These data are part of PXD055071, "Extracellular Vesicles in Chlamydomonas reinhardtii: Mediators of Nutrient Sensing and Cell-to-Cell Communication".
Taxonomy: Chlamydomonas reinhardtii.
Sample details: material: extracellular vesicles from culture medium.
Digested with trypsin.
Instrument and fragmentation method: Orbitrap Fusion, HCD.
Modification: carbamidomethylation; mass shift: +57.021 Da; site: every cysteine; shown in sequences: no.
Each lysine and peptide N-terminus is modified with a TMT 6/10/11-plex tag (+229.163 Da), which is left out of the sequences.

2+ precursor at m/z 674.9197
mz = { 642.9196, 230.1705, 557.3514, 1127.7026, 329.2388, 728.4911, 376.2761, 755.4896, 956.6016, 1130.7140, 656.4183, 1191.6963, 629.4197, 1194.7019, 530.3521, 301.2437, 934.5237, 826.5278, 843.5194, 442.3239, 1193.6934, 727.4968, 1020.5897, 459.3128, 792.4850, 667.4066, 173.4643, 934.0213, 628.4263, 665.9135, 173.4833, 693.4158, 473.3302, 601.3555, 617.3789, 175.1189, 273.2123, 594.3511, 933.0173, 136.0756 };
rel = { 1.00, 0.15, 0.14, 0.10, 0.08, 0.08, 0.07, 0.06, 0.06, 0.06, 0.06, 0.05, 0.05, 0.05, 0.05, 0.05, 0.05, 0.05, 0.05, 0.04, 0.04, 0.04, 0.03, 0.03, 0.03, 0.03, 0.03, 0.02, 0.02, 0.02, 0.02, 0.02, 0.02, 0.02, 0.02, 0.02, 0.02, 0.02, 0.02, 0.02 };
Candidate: VLDVVAM(+15.99)K 99%
Mods: oxidation on M7; Molecular formula: C55[13C]8H111N11[15N]2O16S; Mass error: +3.5 ppm; Backbone bonds with an ion: 7 of 7; Protein: RRM domain-containing protein (CHLRE_13g566700v5, A0A2K3CZB9); Protein positions: 37-44; Protein's organism: Chlamydomonas reinhardtii
Interpreted peaks:
- 230.17: whole tag
- 301.24: a1+
- 329.24: b1+
- 376.28: y1+
- 442.32: b2+
- 459.31: y2-CH4SO+
- 530.35: y3-CH4SO+
- 557.35: b3+
- 594.35: y3+
- 628.43: a4+
- 629.42: y4-CH4SO+
- 642.92: parent-CH4SO++
- 656.42: b4+
- 665.91: parent-H2O++
- 693.42: y4+
- 727.50: a5+
- 728.49: y5-CH4SO+
- 755.49: b5+
- 792.49: y5+
- 826.53: b6+
- 843.52: y6-CH4SO+
- 956.60: y7-CH4SO+
- 1020.59: y7+